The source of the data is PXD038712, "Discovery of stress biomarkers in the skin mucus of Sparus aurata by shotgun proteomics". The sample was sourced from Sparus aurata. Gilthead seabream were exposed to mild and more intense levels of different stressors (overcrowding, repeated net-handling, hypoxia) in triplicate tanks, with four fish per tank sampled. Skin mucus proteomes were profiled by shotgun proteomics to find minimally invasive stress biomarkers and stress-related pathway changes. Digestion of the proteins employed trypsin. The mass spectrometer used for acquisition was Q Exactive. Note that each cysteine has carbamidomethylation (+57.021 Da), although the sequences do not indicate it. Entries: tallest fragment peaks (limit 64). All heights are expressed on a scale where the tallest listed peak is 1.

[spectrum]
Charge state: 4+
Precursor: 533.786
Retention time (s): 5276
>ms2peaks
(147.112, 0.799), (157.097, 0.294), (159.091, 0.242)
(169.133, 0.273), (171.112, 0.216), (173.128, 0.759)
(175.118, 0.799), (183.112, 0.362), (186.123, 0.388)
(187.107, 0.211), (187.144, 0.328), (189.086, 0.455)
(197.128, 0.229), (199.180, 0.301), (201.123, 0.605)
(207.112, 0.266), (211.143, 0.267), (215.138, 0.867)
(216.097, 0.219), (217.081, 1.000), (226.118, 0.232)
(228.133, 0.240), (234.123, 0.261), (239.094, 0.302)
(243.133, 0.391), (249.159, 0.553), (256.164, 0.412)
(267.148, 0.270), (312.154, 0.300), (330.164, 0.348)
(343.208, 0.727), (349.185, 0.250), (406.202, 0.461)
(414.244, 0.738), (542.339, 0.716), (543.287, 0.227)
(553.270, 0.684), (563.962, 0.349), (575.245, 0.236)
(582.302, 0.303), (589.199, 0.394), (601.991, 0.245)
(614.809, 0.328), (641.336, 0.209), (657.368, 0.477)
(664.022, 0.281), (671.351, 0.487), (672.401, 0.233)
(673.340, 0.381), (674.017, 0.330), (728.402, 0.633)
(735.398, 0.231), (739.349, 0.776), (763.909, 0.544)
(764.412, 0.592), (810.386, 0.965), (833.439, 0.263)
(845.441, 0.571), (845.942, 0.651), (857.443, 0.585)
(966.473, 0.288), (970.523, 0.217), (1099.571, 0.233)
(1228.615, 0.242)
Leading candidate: LSEIYGKLEEIEADKAPAR
Chance of being right: 99%
Elemental formula: C94H154N24O32
Backbone bonds with an ion: 16 of 18
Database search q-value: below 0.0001
Source protein: ATP-binding cassette sub-family F member 3 (ABCF3, A0A671TF75)
Taxon: Sparus aurata
Neutral mass: 2131.115 Da
Order taken from the database: L1-S2, P17-A18
Peak identities: a2 (173.13); y1 (175.12); b2-H2O (183.11); b2 (201.12); b3-H2O (312.15); b3 (330.16); y3 (343.21); y4 (414.24); y5 (542.34); y15+++ (563.96); y11++ (614.81); y6 (657.37); y12++ (671.35); y7 (728.40); y13++ (735.40); y14++ (763.91); y14++ iso1 (764.41); y15++ (845.44); y15++ iso1 (845.94); y8 (857.44); y9 (970.52); y10 (1099.57); y11 (1228.62)
Probable co-eluting peptide: VGVAWFGSSR (2+, m/z 533.28): b2 (157.10); b3 (256.16); y3 (349.19); y4 (406.20); y5 (553.27); y6 (739.35); y7 (810.39); y9 (966.47)